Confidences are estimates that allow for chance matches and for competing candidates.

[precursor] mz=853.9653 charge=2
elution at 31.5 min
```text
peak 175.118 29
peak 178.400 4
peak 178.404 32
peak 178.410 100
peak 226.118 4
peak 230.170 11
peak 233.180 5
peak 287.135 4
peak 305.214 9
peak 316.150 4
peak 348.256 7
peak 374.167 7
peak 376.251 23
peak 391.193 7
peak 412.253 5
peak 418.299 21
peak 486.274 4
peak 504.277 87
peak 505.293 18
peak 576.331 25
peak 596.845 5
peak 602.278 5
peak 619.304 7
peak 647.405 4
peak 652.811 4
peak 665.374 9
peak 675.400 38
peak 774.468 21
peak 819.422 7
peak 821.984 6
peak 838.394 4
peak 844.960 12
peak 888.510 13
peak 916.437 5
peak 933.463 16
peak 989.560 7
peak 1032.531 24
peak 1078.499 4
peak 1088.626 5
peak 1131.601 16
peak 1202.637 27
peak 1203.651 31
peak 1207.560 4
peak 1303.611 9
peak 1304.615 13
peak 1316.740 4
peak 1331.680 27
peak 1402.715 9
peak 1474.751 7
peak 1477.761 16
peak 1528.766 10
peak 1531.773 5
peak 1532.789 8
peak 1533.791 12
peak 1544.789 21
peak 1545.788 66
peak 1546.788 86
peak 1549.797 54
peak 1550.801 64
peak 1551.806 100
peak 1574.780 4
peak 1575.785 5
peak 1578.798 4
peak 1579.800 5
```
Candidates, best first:
- [TMTpro]-AEAVVNTVDISER - 0.99
Modified residues: a TMTpro tag on the N-terminus
Theoretical neutral mass: 1705.9171 Da
Intensity explained: 40%
Cleavages seen: 11 of 12
Source protein: pre-rRNA 2'-O-ribose RNA methyltransferase FTSJ3 (FTSJ3, Q8IY81)
Organism: Homo sapiens
Ion assignments:
175.118 → y1
287.135 → y2-17
305.214 → whole tag
316.150 → internal-TVD
348.256 → a1
374.167 → y3-17
376.251 → b1
391.193 → y3
504.277 → y4
505.293 → b2
576.331 → b3
602.278 → y5-17
619.304 → y5
647.405 → a4
675.400 → b4
774.468 → b5
819.422 → y7
844.960 → precursor-18(2+)
888.510 → b6
916.437 → y8-17
933.463 → y8
989.560 → b7
1032.531 → y9
1088.626 → b8
1131.601 → y10
1202.637 → y11
1203.651 → b9
1316.740 → b10
1331.680 → y12

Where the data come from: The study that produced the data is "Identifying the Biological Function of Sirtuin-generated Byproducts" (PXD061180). The sample was sourced from Homo sapiens. Sample details: strain: HCT116; material: cell lysate; extract: soluble fraction after 48-58 °C heat gradient; multiplexed treatments: water control, O-acetyl-ADP-ribose, ADP-ribose, nicotinamide, NAD, AMP (1 mM each). The enzyme used for digestion was trypsin. The peptide ions were fragmented by HCD; the mass spectrometer was Orbitrap Fusion Lumos.